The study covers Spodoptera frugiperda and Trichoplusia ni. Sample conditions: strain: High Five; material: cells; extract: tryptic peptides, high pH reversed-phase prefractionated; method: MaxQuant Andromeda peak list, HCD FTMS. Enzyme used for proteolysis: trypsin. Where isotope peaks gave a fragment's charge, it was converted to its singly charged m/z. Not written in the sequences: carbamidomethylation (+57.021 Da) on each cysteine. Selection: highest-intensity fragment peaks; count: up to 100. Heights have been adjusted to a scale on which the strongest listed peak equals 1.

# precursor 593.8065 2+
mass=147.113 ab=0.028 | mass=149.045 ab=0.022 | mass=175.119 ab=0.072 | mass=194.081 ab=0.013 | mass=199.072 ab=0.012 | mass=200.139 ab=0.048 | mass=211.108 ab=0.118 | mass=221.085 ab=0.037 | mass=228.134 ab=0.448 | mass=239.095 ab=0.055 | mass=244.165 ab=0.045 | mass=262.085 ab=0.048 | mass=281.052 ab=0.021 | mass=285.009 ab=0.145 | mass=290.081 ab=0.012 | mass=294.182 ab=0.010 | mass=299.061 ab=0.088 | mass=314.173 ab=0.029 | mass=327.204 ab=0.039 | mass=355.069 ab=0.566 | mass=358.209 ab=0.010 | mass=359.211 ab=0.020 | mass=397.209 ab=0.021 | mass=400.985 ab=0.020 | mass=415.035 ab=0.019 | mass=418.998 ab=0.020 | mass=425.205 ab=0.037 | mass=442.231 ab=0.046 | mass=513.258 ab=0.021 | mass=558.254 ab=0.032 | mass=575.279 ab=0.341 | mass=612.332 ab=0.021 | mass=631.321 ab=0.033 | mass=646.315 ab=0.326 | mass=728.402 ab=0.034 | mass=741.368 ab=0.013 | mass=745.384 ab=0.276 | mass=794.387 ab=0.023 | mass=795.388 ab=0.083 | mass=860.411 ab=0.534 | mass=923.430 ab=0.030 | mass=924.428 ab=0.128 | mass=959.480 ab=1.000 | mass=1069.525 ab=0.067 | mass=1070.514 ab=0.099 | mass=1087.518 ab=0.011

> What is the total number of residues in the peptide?
11 amino acid residues.

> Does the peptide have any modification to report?
Negative.

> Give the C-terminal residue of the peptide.
R = arginine.

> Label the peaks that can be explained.
y1 175.12; a2 200.14; b2-NH3 211.11; b2 228.13; VDV internal 314.17; b3 327.20; b4-NH3 425.21; b4 442.23; y5-NH3 558.25; y5 575.28; b6 612.33; y6 646.32; y7 745.38; y8 860.41; y9 959.48; y10-H2O 1069.53; y10-NH3 1070.51

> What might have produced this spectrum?
- VQVDVAPTSDR - high